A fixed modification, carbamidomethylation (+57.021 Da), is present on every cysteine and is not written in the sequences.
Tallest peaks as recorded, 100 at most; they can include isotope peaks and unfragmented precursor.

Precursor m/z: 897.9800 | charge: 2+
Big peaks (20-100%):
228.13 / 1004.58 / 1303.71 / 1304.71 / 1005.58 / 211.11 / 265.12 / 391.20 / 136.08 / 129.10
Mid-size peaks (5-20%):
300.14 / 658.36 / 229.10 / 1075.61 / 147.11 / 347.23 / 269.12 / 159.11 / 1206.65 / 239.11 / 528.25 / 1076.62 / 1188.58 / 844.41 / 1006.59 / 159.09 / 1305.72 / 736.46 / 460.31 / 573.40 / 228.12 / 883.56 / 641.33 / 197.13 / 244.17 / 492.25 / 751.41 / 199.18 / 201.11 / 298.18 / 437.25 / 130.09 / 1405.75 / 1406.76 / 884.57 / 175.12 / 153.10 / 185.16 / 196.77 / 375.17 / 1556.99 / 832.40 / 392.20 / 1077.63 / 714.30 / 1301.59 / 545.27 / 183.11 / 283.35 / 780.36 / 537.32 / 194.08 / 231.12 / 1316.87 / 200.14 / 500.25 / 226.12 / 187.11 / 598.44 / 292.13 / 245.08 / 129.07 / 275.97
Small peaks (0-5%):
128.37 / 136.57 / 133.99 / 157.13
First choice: VQYTPMAPGNYLISIK
Chance of being right: 99%
Competing matches: none close
PTMs: none
Molecular formula: C83H131N19O23S
Error: +3.8 ppm
Intensity explained: 69%
Cleavages seen: 11 of 15
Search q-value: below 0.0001
Source protein: Filamin B (flnbl, A0A8C4EKW6)
Residues: 2486-2501
Taxon: Dicentrarchus labrax
Precursor neutral mass: 1793.945 Da
Stretches of unproven order: V1-Q2, P8-N10, S14-I15
Explained peaks:
* 147.11 = y1+
* 347.23 = y3+
* 460.31 = y4+
* 573.40 = y5+
* 736.46 = y6+
* 1004.58 = y9+
* 1075.61 = y10+
* 1206.65 = y11+
* 1303.71 = y12+
* 228.13 = b2+
* 391.20 = b3+
* 492.25 = b4+
* 129.10 = y1-H2O+
* 130.09 = y1-NH3+
* 211.11 = b2-NH3+
* 200.14 = a2+
* 201.11 = PM-CO internal
* 226.12 = APG internal
* 229.10 = PM internal
* 265.12 = YT internal
* 269.12 = PGN internal
* 292.13 = QY internal
* 300.14 = PMA internal
* 545.27 = PGNYL internal
* 658.36 = PGNYLI internal
* 136.08 = Y immonium
* 392.20 = b3+ M+1
* 1005.58 = y9+ M+1
* 1006.59 = y9+ M+2
* 1076.62 = y10+ M+1
* 1304.71 = y12+ M+1
* 1305.72 = y12+ M+2

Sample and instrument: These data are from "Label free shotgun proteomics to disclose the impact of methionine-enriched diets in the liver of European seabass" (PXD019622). The sample derives from Dicentrarchus labrax. The sample: material: liver; time: 85 days of feeding. Peptides were produced with trypsin as the protease. Mass spectrometer used: Q Exactive.